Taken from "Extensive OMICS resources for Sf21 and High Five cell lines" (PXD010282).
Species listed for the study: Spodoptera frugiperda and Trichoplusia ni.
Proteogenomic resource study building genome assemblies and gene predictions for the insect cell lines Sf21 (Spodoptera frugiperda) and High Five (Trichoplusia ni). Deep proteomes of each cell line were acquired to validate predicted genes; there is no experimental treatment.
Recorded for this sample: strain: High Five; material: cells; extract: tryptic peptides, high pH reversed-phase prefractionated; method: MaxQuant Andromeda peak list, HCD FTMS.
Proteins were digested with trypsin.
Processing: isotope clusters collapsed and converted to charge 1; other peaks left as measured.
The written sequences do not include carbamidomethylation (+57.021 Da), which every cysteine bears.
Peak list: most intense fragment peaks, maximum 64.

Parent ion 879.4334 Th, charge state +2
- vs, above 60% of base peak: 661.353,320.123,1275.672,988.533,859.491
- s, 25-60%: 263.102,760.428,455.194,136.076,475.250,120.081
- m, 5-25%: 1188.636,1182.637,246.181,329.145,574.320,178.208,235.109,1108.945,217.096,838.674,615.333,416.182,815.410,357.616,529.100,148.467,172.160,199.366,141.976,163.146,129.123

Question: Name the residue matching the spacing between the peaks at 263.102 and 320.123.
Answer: Difference 57.021, in line with glycine (G) (residue mass 57.021).

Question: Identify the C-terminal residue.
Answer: Lysine [K].

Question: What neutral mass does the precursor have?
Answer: That works out to 1756.852 Da: (m/z − 1.00728) × 2.

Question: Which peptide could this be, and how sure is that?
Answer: FDGYSSLEVVSVNDVK (prob. 0.99)

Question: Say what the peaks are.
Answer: y2+ 246.181, y4+ 475.250, y5+ 574.320, y6+ 661.353, y7+ 760.428, y8+ 859.491, y9+ 988.533, y11+ 1188.636, y12+ 1275.672, b2+ 263.102, b3+ 320.123, a2+ 235.109, internal VND 329.145, immonium F 120.081, immonium Y 136.076

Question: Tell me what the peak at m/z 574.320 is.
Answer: m/z 574.320: y5+, the last 5 residues (VNDVK), charge 1+.

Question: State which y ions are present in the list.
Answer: y2, y4, y5, y6, y7, y8, y9, y11 and y12.

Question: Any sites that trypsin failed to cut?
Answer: No.